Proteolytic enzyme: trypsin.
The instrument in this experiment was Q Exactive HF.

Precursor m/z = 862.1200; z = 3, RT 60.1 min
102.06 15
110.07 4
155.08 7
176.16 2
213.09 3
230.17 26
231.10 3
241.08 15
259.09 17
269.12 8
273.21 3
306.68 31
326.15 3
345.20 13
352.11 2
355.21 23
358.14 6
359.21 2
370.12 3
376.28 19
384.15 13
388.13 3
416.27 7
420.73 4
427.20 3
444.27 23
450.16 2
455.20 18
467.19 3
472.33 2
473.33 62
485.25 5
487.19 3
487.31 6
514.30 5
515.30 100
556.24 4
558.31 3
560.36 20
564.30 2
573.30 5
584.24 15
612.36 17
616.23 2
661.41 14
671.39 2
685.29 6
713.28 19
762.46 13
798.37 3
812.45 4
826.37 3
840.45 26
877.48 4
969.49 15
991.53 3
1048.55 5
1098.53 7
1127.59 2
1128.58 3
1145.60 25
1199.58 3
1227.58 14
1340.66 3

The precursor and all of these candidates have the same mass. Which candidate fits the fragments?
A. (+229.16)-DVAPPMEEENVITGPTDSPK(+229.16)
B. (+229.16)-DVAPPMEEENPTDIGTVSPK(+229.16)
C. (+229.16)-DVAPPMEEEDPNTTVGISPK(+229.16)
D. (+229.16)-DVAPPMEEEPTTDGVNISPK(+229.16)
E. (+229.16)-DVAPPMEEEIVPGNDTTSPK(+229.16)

Final answer: E, (+229.16)-DVAPPMEEEIVPGNDTTSPK(+229.16). Totals of matched b and y ions: 11 for A, 11 for B, 11 for C, 11 for D and 19 for E.

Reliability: very likely, 90%
Matched peaks:
376.28	y1
473.33	y2
560.36	y3
661.41	y4
762.46	y5
877.48	y6
991.53	y7
1048.55	y8
1145.60	y9
573.30	y9^2+
345.20	b1
444.27	b2
515.30	b3
612.36	b4
840.45	b6
969.49	b7
1098.53	b8
1227.58	b9
1340.66	b10
1127.59	y9-H2O
1128.58	y9-NH3
564.30	y9-H2O^2+
416.27	a2
487.31	a3
812.45	a6
1199.58	a9
155.08	PG internal
231.10	EE-CO internal
241.08	EE-H2O internal
259.09	EE internal
269.12	PGN internal
326.15	PPM internal
358.14	PME internal
370.12	EEE-H2O internal
384.15	PGND internal
388.13	EEE internal
455.20	PPME internal
487.19	PMEE internal
584.24	PPMEE internal
616.23	PMEEE internal
713.28	PPMEEE internal
102.06	immonium E
230.17	whole tag